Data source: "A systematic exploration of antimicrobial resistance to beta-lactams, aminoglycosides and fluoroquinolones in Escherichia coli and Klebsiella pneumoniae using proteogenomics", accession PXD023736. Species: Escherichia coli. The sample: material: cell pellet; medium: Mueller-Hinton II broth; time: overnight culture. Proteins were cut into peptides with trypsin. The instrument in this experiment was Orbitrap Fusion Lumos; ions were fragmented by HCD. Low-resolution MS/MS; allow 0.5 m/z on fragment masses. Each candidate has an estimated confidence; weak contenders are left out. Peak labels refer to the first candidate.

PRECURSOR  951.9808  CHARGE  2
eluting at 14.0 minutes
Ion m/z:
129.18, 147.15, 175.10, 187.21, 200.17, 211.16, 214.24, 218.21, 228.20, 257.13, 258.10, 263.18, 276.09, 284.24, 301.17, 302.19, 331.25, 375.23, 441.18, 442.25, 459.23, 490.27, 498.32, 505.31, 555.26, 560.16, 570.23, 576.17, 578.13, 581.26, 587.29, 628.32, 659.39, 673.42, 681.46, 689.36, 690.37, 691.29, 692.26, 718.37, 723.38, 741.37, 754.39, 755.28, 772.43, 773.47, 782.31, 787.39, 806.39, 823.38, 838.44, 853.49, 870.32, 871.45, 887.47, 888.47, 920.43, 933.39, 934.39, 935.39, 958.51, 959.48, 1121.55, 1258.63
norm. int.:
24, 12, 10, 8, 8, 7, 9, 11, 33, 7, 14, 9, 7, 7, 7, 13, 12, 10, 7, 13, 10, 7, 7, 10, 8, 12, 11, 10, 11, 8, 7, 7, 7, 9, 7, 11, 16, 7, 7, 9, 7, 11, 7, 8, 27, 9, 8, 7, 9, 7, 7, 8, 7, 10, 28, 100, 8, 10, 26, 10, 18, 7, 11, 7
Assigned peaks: 147.15 y1, 218.21 y2, 331.25 y3, 459.23 y4, 587.29 y5, 772.43 y7, 887.47 y8, 958.51 y9, 1121.55 y10, 1258.63 y11, 838.44 y15++, 228.20 b2, 498.32 b5, 782.31 b7, 129.18 y1-H2O, 441.18 y4-H2O, 442.25 y4-NH3, 570.23 y5-NH3, 211.16 b2-NH3, 628.32 b6-NH3, 200.17 a2 or y2-H2O, 773.47 y7 iso1, 959.48 y9 iso1
Interpretation: INVGNM[Oxidation]HYAN[Deamidated]GKQQIAK 0.98
Modifications: oxidation on M6 and deamidation on N10; Chemical formula: C81H131N25O26S; Error: +2.8 ppm; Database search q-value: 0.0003; Organism: Escherichia coli; Measured neutral mass: 1901.947 Da